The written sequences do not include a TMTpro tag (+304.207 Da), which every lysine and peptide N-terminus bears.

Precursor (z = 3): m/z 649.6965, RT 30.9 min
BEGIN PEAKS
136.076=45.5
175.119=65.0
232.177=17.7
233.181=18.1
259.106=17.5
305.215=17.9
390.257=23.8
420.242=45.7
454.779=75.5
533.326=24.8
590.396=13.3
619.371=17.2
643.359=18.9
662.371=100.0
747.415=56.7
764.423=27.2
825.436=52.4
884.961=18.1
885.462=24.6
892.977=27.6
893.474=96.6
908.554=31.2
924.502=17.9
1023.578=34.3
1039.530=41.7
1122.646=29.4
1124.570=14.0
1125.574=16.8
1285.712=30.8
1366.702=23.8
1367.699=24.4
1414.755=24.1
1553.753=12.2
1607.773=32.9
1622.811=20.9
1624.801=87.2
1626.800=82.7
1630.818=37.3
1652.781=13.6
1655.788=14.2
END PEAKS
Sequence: DIEYVDEATKR
Conf.: 99%
Other candidates: nothing close
Modifications: only the fixed ones
Taxon: Mus musculus
Measured neutral mass: 1946.068 Da
Residues the ladder does not order: A8-K10
Ion assignments: 136.08 [Y immonium], 175.12 [y1], 305.22 [whole tag], 390.26 [y4++], 420.24 [b1], 454.78 [y5++], 533.33 [b2], 590.40 [y2-NH3], 643.36 [y8++], 662.37 [b3], 764.42 [y10++], 825.44 [b4], 908.55 [y5], 924.50 [b5], 1023.58 [y6], 1039.53 [b6], 1122.65 [y7], 1285.71 [y8], 1414.76 [y9]

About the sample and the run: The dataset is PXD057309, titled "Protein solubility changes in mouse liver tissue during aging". Organism of origin: Mus musculus. Digested with trypsin. How were the spectra acquired? On Orbitrap Exploris 480, using HCD.